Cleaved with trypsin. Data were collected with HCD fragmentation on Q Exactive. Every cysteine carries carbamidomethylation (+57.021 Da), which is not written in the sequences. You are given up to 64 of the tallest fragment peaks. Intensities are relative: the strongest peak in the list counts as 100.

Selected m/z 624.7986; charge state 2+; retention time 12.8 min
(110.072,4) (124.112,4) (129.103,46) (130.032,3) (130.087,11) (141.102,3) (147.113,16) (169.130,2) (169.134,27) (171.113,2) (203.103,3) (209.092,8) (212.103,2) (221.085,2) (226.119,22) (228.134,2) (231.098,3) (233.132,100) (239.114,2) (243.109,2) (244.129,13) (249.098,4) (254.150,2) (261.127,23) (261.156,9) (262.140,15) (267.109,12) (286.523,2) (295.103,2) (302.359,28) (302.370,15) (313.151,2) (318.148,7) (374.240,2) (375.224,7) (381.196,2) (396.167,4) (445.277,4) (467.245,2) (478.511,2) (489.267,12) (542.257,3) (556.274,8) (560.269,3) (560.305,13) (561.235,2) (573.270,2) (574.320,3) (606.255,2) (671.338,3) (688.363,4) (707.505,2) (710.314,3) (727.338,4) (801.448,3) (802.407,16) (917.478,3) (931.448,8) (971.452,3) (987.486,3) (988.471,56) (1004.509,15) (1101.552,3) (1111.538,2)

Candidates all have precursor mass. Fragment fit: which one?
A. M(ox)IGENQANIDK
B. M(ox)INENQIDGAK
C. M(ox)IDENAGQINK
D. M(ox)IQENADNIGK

Candidate A. Matched b and y ions: 13 for A, 4 for B, 6 for C and 4 for D.

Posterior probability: 0.99
Labelled peaks:
y1-H2O+: 129.103
y1-NH3+: 130.087
y1+: 147.113
int. IG: 171.113
int. NI: 228.134
a2+: 233.132
int. NQ: 243.109
y2-H2O+: 244.129
b3-CH4SO+: 254.150
b2+: 261.127
y2+: 262.140
b3+: 318.148
y3+: 375.224
y4+: 489.267
y5+: 560.305
b5+: 561.235
y6-NH3+: 671.338
y6+: 688.363
y7+: 802.407
y8+: 931.448
y9-NH3+: 971.452
y9+: 988.471
y10+: 1101.552
Probable second peptide in the scan: DKSDNIEAINK, 2+, precursor 623.82. Ions: y2+ 261.156, y3+ 374.240, y4+ 445.277, y5+ 574.320, y7+ 801.448